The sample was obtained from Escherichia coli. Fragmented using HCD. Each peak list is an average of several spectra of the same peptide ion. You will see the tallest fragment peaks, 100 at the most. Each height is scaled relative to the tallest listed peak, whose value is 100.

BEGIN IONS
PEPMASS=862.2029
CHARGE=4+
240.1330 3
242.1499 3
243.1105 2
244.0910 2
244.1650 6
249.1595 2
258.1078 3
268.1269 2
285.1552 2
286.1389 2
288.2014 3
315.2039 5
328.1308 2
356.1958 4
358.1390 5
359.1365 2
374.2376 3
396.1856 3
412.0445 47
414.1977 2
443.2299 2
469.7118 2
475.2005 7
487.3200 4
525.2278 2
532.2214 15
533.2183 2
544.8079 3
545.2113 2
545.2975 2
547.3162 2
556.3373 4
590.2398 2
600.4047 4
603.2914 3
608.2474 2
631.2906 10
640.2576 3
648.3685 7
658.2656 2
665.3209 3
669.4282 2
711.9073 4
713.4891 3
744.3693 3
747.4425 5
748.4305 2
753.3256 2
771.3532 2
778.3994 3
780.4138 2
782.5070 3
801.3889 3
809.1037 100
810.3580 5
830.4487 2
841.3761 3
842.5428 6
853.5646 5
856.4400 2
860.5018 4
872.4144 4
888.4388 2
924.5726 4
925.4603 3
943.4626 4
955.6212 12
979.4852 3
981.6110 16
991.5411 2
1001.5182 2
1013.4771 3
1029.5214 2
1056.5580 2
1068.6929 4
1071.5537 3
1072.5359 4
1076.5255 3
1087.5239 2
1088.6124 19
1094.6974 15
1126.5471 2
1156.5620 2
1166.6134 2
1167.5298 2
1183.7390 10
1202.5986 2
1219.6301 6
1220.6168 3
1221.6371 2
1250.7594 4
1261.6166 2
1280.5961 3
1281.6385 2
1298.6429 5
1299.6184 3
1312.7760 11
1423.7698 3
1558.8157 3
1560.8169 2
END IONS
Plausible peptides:
* GDWWEAALFALSVAVGLTPEMLPMIVTSTLAR	0.90
Modified residues: none
Chemical formula: C159H249N37O44S2
Calculated monoisotopic mass: 3444.7826 Da
Bonds covered: 11 of 31
Fragment matches: 359.1365 b3, 544.8079 y10++, 545.2113 b4, 547.3162 y5, 648.3685 y6, 747.4425 y7, 830.4487 y15++, 842.5428 y8-H2O, 860.5018 y8, 991.5411 y9, 1071.5537 y10-NH3, 1076.5255 b9, 1088.6124 y10, 1558.8157 y14